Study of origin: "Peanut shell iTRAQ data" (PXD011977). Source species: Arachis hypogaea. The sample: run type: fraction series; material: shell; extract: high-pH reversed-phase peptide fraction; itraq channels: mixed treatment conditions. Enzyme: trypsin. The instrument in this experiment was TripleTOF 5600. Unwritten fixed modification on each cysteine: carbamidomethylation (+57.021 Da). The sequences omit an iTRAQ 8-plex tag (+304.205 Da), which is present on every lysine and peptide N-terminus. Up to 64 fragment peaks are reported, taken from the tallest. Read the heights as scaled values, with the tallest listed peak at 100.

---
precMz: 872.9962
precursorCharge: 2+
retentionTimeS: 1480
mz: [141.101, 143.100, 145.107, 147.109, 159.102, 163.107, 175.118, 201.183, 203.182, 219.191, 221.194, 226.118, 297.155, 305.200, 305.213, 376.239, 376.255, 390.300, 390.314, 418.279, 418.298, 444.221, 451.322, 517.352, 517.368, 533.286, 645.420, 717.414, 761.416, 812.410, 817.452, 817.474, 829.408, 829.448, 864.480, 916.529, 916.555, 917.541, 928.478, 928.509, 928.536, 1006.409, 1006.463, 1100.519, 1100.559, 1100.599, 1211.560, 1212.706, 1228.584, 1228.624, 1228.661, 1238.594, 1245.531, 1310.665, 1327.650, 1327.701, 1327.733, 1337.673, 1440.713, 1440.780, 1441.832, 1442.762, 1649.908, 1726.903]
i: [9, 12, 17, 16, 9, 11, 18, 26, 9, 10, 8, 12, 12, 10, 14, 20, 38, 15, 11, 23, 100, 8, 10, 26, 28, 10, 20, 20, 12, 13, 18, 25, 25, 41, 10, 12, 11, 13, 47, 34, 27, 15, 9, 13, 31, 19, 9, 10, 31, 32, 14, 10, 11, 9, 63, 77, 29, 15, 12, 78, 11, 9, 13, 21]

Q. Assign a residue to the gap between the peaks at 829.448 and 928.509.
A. The observed gap, 99.061, agrees with the residue mass of valine (V), 99.068.

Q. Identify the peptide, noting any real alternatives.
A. IVQGDVPQALMNR
Estimated probability: 99%

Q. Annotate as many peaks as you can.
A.
175.118: y1
533.286: y4
829.448: y7
928.509: y8
1100.559: y10
1228.624: y11
1327.701: y12
418.298: b1
517.368: b2
645.420: b3
817.474: b5
916.529: b6
1212.706: b9
812.410: y7-NH3
1211.560: y11-NH3
1310.665: y12-NH3
390.300: a1
864.480: precursor-NH3++
297.155: PQA internal
305.213: cleaved tag

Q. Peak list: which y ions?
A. y1, y4, y7, y8, y10, y11 and y12.

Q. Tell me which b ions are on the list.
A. b1, b2, b3, b5, b6 and b9.

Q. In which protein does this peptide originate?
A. Clp R domain-containing protein (Ahy_B10g105633, A0A444X8J1), residues 303 to 315; it is shared, with other genes numbering 3.